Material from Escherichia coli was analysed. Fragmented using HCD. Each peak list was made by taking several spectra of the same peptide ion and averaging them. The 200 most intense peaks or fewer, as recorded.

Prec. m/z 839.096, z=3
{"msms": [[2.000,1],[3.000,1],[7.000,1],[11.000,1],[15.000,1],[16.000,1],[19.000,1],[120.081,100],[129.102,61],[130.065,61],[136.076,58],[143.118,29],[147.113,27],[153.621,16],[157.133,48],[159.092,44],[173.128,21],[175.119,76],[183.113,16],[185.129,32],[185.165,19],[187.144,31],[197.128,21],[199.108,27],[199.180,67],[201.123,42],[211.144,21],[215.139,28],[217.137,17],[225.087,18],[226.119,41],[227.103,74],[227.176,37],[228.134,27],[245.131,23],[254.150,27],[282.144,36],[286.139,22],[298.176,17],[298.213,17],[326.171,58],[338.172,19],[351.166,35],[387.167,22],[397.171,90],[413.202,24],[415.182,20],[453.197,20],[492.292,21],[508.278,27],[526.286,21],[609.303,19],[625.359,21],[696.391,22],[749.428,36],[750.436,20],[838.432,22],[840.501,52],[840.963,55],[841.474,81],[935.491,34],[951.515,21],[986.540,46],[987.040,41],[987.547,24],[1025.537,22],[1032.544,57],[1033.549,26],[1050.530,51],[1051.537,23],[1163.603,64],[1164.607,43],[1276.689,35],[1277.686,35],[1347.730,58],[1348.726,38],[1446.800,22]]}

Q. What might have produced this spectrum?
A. E(-18.01)GLDM(+15.99)PEVSLVAILDADKEGFLR
Est. probability: 99%

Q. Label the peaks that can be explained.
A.
ion	m/z
y1 +R	175.119
y4 +GFL	492.292
y6 +KE	749.428
y8 +AD	935.491
y9 +D	1050.530
y10 +L	1163.603
y11 +I	1276.689
y12 +A	1347.730
y13 +V	1446.800
y18++	986.540
b3 +E(-18.01)GL	282.144
b4 +D	397.171
a3	254.150
int GLD	286.139
int AIL	298.213
int PEV	326.171
int PEVS	413.202
int LDAD	415.182
int PEVSL	526.286
int PEVSLV	625.359
immonium F	120.081
y6 13C	750.436
y18++ 13C	987.040
y18++ 13C2	987.547
y9 13C	1051.537
y10 13C	1164.607
y11 13C	1277.686
y12 13C	1348.726

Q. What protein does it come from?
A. UvrABC system protein B (uvrB, P0A8F8), residues 508 to 530.

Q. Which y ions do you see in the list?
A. y1, y4, y6, y8, y9, y10, y11, y12, y13 and y18.

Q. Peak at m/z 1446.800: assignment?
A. m/z 1446.800: y13, the last 13 residues (VAILDADKEGFLR), charge 1+.

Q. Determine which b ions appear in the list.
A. b3 and b4.